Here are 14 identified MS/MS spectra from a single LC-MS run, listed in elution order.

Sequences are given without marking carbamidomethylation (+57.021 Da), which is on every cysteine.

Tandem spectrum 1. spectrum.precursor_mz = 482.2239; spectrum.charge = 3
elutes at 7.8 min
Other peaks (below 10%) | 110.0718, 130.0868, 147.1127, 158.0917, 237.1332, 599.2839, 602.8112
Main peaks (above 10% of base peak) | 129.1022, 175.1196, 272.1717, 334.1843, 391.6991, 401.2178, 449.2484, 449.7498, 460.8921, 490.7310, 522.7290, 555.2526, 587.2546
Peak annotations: 175.12 is y1; 272.17 is y2; 401.22 is y3; 334.18 is b6(2+); 391.70 is b7(2+); 522.73 is b9(2+); 587.25 is b10(2+); 158.09 is y1-NH3; 460.89 is prec-CH4SO(3+)
Match: RRPAADDM[+15.9949]DEPR
How sure: 0.90
Next best: none close

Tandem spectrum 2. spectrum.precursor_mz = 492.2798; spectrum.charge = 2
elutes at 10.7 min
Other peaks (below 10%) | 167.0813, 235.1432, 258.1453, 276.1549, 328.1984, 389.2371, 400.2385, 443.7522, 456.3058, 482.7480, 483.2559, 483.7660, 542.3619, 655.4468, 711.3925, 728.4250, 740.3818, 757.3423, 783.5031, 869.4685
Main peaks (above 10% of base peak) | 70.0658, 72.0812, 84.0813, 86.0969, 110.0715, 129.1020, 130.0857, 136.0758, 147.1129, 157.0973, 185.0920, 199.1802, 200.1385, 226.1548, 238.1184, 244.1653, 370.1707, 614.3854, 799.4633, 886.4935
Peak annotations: 147.11 is y1; 276.15 is y2; 389.24 is y3; 614.39 is y5; 728.43 is y6; 799.46 is y7; 400.24 is y7(2+); 886.49 is y8; 443.75 is y8(2+); 185.09 is b2; 370.17 is b4; 129.10 is y1-H2O; 130.09 is y1-NH3; 258.15 is y2-H2O; 711.39 is y6-NH3; 869.47 is y8-NH3; 167.08 is b2-H2O; 238.12 is b3-H2O; 157.10 is a2; 483.77 is prec-NH3(2+); 226.15 is internal PK; 70.07 is immonium P; 84.08 is immonium K-NH3; 86.10 is immonium L/I
Match: PSANPKLEK
How sure: 0.99
Next best: none close

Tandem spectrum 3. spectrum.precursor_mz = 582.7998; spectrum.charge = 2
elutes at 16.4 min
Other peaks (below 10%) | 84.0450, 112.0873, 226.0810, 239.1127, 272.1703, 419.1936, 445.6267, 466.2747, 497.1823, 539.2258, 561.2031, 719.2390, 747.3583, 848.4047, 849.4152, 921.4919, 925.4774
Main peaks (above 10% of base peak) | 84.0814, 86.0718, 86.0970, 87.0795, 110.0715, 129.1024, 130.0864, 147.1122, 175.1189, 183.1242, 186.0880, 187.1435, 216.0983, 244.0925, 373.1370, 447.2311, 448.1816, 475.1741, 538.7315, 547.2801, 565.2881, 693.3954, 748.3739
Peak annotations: 147.11 is y1; 693.40 is y6; 921.49 is y8; 244.09 is b2; 373.14 is b3; 129.10 is y1-H2O; 130.09 is y1-NH3; 226.08 is b2-H2O; 216.10 is a2; 419.19 is internal PGYT; 84.05 is immonium E-H2O; 84.08 is immonium K-NH3
Match: NEEVPGYTKK
How sure: 0.90
Next best: none close

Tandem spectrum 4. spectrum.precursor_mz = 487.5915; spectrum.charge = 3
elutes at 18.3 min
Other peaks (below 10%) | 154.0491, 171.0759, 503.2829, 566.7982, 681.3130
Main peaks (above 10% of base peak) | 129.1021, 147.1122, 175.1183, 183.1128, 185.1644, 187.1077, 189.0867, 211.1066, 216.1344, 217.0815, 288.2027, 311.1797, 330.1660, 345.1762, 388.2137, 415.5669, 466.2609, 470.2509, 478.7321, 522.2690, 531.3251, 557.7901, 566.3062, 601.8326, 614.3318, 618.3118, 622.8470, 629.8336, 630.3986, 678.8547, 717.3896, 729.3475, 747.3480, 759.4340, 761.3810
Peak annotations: 175.12 is y1; 522.27 is y4; 388.21 is y6(2+); 466.26 is y7(2+); 566.31 is y9(2+); 622.85 is y10(2+); 415.57 is y10(3+); 217.08 is b2; 330.17 is b3; 470.25 is b8(2+); 557.79 is y9-NH3(2+); 614.33 is y10-NH3(2+); 678.85 is y11-NH3(2+); 189.09 is a2
Match: SELAERPRPSYR
How sure: 0.99
Next best: none close

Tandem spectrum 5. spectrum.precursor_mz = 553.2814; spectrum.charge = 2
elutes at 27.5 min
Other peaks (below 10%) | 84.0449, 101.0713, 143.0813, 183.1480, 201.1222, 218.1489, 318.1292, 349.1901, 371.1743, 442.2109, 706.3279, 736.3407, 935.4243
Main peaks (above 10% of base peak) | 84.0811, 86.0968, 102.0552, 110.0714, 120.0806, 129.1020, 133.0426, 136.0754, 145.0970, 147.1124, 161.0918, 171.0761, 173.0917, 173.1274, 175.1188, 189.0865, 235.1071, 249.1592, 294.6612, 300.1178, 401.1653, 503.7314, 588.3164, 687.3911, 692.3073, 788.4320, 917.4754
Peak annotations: 147.11 is y1; 218.15 is y2; 349.19 is y3; 588.32 is y6; 294.66 is y6(2+); 687.39 is y7; 788.43 is y8; 917.48 is y9; 189.09 is b2; 318.13 is b3; 129.10 is y1-H2O; 201.12 is y2-NH3; 171.08 is b2-H2O; 300.12 is b3-H2O; 401.17 is b4-H2O; 161.09 is a2; 143.08 is internal AA; 371.17 is internal PAAM; 442.21 is internal PAAMA; 84.04 is immonium E-H2O; 84.08 is immonium K-NH3; 102.06 is immonium E
Match: TSETVPAAMAK
How sure: 0.99
Next best: none close

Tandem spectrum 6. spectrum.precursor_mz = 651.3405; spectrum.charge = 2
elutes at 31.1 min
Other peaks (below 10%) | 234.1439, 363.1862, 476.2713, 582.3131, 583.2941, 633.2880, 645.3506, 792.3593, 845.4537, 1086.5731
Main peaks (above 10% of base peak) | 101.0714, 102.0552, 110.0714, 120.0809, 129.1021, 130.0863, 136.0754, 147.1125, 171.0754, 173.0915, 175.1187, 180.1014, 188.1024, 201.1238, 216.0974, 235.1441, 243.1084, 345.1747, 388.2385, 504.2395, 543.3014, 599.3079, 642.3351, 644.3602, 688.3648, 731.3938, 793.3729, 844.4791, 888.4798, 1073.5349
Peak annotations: 147.11 is y1; 234.14 is y2; 363.19 is y3; 476.27 is y4; 644.36 is y6; 731.39 is y7; 844.48 is y8; 1086.57 is y10; 216.10 is b2; 129.10 is y1-H2O; 130.09 is y1-NH3; 345.17 is y3-H2O; 188.10 is a2; 642.34 is prec-H2O(2+); 101.07 is immonium Q; 102.06 is immonium E
Match: NTNQLSPAIESK
How sure: 0.99
Next best: none close

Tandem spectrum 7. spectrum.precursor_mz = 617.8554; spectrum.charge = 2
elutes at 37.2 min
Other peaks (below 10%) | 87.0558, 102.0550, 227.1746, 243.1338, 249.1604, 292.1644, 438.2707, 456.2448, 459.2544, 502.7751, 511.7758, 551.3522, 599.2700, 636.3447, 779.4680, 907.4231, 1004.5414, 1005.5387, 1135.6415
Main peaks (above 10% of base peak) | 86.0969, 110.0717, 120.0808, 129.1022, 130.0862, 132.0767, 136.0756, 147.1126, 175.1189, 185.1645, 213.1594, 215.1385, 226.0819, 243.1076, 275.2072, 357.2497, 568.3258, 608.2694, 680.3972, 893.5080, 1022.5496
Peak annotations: 147.11 is y1; 275.21 is y2; 438.27 is y3; 551.35 is y4; 680.40 is y5; 779.47 is y6; 893.51 is y7; 1022.55 is y8; 511.78 is y8(2+); 1135.64 is y9; 568.33 is y9(2+); 213.16 is b2; 456.24 is b4; 129.10 is y1-H2O; 130.09 is y1-NH3; 1004.54 is y8-H2O; 502.78 is y8-H2O(2+); 185.16 is a2; 215.14 is internal LE-CO; 243.13 is internal LE; 292.16 is internal YK; 86.10 is immonium L/I; 87.06 is immonium N; 102.06 is immonium E; 136.08 is immonium Y; 1005.54 is y8-H2O M+1
Match: VLENVELYKK
How sure: 0.99
Next best: none close

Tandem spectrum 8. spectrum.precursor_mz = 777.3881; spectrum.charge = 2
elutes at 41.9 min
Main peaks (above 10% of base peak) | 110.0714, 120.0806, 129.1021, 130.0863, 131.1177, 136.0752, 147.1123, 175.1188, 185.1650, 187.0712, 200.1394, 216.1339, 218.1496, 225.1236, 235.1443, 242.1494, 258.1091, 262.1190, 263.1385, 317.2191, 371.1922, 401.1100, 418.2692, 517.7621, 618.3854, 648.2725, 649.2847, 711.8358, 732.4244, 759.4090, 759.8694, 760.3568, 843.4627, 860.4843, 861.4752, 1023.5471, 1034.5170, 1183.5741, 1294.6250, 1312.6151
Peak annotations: 147.11 is y1; 218.15 is y2; 317.22 is y3; 418.27 is y4; 618.39 is y6; 732.42 is y7; 860.48 is y8; 1023.55 is y9; 1183.57 is y10; 1312.62 is y11; 242.15 is b2; 371.19 is b3; 129.10 is y1-H2O; 130.09 is y1-NH3; 200.14 is y2-H2O; 843.46 is y8-NH3; 711.84 is y12-H2O(2+); 225.12 is b2-NH3; 258.11 is internal QE; 136.08 is immonium Y
Match: LQECYQNSLTVAK
How sure: 0.99
Next best: none close

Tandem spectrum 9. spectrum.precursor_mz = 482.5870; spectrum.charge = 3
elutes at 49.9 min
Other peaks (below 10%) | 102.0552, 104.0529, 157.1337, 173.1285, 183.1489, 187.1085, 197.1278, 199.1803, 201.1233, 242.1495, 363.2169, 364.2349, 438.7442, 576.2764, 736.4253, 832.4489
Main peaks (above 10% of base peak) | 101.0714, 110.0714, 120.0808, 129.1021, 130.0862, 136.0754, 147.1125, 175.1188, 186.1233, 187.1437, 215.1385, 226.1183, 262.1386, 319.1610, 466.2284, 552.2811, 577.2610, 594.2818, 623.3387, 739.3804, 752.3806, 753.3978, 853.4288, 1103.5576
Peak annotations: 262.14 is y2; 319.16 is y3; 466.23 is y4; 594.28 is y5; 1103.56 is y10; 552.28 is y10(2+); 739.38 is b7; 576.28 is y5-H2O; 577.26 is y5-NH3; 187.11 is a2; 101.07 is immonium Q; 104.05 is immonium M; 120.08 is immonium F
Match: VDKPPMALQFGKD
How sure: 0.99
Next best: none close

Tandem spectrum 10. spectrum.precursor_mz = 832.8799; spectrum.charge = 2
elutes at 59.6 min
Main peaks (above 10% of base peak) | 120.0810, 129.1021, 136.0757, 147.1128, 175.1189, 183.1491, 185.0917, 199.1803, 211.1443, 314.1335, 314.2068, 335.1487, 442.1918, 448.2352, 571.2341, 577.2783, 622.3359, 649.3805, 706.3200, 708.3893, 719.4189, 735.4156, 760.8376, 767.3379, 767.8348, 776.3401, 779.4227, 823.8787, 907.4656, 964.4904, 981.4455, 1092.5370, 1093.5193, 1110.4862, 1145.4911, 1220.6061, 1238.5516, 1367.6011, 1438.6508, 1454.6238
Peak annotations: 175.12 is y1; 335.15 is y2; 448.24 is y3; 577.28 is y4; 706.32 is y5; 981.45 is y7; 1110.49 is y8; 1238.55 is y9; 1367.60 is y10; 1454.62 is y11; 776.34 is y12(2+); 211.14 is b2; 767.34 is y12-H2O(2+); 767.83 is y12-NH3(2+); 183.15 is a2; 823.88 is prec-H2O(2+); 185.09 is internal PS; 314.13 is internal PSE; 442.19 is internal PSEQ; 571.23 is internal PSEQE; 120.08 is immonium F
Match: IPSEQEFQEEICR
How sure: 0.99
Next best: none close
Apparently also in the isolation window: IISMQQGGDLGQVYR (2+, m/z 832.93): 314.21 is b3; 622.34 is y5; 735.42 is y6; 907.47 is y8; 964.49 is y9; 1092.54 is y10; 1220.61 is y11

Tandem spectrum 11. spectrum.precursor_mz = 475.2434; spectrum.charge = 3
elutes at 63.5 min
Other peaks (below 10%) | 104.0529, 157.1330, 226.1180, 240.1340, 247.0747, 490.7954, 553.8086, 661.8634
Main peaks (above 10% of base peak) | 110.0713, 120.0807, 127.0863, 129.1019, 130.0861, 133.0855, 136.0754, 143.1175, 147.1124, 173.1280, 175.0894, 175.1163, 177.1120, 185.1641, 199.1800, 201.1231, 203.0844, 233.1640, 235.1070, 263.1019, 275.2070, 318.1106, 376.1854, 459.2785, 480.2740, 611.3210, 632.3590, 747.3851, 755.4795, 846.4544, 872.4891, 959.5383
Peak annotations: 147.11 is y1; 275.21 is y2; 632.36 is y5; 747.39 is y6; 846.45 is y7; 959.54 is y8; 480.27 is y8(2+); 553.81 is y9(2+); 611.32 is y10(2+); 203.08 is b2; 318.11 is b3; 129.10 is y1-H2O; 130.09 is y1-NH3; 175.09 is a2; 376.19 is internal DFI; 104.05 is immonium M; 120.08 is immonium F
Match: AMDFIVDDIEKK
How sure: 0.99
Next best: none close

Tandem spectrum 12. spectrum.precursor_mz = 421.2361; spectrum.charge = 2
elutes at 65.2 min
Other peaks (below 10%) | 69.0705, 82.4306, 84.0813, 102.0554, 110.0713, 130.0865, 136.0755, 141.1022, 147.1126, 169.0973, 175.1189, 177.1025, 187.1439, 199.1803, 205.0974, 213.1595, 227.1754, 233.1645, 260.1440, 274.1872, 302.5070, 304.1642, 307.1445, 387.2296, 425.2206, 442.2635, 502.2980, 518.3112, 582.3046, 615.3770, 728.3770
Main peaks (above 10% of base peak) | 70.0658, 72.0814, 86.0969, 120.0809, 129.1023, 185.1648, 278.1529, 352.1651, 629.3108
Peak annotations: 147.11 is y1; 278.15 is y2; 425.22 is y3; 629.31 is y5; 728.38 is y6; 213.16 is b2; 129.10 is y1-H2O; 130.09 is y1-NH3; 260.14 is y2-H2O; 185.16 is a2; 177.10 is internal GF-CO; 205.10 is internal GF; 304.16 is internal VGF; 352.17 is internal GFF; 72.08 is immonium V; 84.08 is immonium K-NH3; 86.10 is immonium L/I; 120.08 is immonium F
Match: IVGFFMK
How sure: 0.99
Next best: none close

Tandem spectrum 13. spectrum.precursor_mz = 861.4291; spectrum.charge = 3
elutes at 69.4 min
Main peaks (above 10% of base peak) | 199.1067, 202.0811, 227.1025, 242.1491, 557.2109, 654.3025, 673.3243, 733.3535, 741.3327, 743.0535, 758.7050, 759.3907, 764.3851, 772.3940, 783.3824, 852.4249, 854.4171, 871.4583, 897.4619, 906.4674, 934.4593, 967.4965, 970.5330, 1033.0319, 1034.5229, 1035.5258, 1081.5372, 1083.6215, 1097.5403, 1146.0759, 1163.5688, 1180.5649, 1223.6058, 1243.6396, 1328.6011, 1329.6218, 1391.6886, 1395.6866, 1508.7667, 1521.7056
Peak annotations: 733.35 is y6; 1395.69 is y11; 1508.77 is y12; 1033.03 is y17(2+); 1097.54 is y18(2+); 1146.08 is y19(2+); 764.39 is y19(3+); 967.50 is y16-NH3(2+)
Match: AGYPENTDIILYEEIKPNM[+15.9949]VEK
How sure: 0.90
Next best: none close
Apparently also in the isolation window: NSEFCLVVVGESQPR (2+, m/z 860.92): 202.08 is b2; 673.32 is y6; 772.39 is y7; 871.46 is y8; 970.53 is y9; 1083.62 is y10; 1243.64 is y11

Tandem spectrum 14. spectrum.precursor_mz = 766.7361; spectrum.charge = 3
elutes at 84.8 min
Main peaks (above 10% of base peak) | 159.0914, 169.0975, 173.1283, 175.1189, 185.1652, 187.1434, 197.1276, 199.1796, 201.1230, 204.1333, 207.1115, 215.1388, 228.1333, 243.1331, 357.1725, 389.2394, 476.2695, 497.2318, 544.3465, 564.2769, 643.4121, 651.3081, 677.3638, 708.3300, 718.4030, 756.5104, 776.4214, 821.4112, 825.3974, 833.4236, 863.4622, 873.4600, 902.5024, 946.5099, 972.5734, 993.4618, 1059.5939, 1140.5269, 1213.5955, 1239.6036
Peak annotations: 389.24 is y3; 476.27 is y4; 718.40 is y6; 833.42 is y7; 946.51 is y8; 1059.59 is y9; 651.31 is b6; 708.33 is b7; 821.41 is b8; 993.46 is b10; 497.23 is b10(2+); 1140.53 is b11; 1239.60 is b12; 173.13 is internal IS-CO; 201.12 is internal IS; 215.14 is internal EI-CO; 228.13 is internal GIG; 243.13 is internal EI
Match: VAHDEVGIGDFVLLDEISLEK
How sure: 0.99
Next best: none close

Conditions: Sample source (organism): Nasonia vitripennis. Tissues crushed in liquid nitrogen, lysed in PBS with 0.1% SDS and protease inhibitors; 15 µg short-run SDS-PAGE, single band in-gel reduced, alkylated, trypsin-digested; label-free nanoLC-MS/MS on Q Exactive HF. Digestion enzyme: trypsin. Instrument = Q Exactive HF.